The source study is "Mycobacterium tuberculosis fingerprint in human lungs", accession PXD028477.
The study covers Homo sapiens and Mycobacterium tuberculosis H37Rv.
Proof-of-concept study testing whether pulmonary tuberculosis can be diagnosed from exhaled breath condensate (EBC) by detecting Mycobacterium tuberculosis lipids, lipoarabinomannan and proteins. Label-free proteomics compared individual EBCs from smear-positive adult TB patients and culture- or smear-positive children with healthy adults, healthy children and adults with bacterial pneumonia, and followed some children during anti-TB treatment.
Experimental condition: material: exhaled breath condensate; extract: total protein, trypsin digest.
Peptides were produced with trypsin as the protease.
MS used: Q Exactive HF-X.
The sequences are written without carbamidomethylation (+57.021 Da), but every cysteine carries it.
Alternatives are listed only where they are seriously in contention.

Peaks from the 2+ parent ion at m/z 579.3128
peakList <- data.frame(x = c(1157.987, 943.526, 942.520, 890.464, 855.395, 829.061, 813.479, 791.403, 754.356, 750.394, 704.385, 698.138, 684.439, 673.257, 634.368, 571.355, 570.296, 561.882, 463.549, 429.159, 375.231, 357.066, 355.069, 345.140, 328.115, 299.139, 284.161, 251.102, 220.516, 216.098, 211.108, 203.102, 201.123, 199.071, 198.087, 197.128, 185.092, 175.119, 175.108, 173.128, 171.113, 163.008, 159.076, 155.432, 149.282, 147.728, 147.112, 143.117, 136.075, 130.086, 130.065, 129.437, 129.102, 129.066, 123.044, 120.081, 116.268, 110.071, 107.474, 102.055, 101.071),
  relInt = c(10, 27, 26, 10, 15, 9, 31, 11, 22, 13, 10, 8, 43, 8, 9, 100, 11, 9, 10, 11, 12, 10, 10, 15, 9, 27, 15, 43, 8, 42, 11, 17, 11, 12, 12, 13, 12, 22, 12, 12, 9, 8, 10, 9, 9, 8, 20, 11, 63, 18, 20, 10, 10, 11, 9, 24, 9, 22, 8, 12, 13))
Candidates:
1. TNEELPVSLR	0.99
Modified residues: none; Chemical formula: C49H84N14O18
Explained peaks: 102.055 imm E; 175.119 y1+; 198.087 b2-H2O+; 199.071 b2-NH3+; 216.098 b2+; 284.161 internal-PVS; 328.115 b3-NH3+; 345.140 b3+; 375.231 y3+; 570.296 parent-H2O++; 571.355 y5+; 684.439 y6+; 813.479 y7+; 942.520 y8+; 943.526 y8+ isotope